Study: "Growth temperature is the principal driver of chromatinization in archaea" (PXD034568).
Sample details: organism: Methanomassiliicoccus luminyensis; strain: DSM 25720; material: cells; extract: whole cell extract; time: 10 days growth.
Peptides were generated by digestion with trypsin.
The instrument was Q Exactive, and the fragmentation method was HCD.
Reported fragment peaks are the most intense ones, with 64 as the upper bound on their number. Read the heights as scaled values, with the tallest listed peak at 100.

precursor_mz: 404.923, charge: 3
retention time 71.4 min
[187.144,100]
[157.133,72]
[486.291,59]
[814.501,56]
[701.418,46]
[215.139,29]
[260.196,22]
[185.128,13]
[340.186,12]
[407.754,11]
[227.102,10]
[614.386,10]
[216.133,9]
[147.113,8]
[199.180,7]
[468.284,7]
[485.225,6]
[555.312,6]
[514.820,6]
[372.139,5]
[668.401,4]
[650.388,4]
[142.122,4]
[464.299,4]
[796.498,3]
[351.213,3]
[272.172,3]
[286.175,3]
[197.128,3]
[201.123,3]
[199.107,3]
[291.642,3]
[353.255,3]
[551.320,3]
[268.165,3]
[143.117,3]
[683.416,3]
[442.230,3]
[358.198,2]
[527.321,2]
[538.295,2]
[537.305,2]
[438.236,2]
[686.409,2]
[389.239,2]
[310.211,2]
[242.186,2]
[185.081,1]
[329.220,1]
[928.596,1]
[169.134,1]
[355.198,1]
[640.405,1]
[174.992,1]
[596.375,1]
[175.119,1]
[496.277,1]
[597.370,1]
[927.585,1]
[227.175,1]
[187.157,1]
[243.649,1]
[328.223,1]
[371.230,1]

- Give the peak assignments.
  y1 +K	147.113
y2 +L	260.196
y3 +E	389.239
y4 +P	486.291
y4(2+)	243.649
y5 +K	614.386
y6 +S	701.418
y6(2+)	351.213
y7 +I	814.501
y7(2+)	407.754
y8 +I	927.585
y8(2+)	464.299
y9(2+) +T	514.820
b2 +AI	185.128
b3 +T	286.175
y2-H2O	242.186
y3-H2O	371.230
y4-H2O	468.284
y5-H2O	596.375
y7-H2O	796.498
b3-H2O	268.165
a2	157.133
int IT-CO	187.144
int IT-H2O	197.128
int PE-CO	199.107
int II-CO	199.180
int IS	201.123
int IT	215.139
int SK	216.133
int PE	227.102
int II	227.175
int ITI-H2O	310.211
int ITI	328.223
int ISK	329.220
int PEL	340.186
int KPE	355.198
int SKPE	442.230
y8 M+1	928.596

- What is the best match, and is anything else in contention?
  AITIISKPELK
Conf.: 0.99
Competing matches: none found

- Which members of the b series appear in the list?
  b2 and b3.

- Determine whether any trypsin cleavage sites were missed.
  None were missed.

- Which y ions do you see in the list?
  y1, y2, y3, y4, y5, y6, y7, y8 and y9.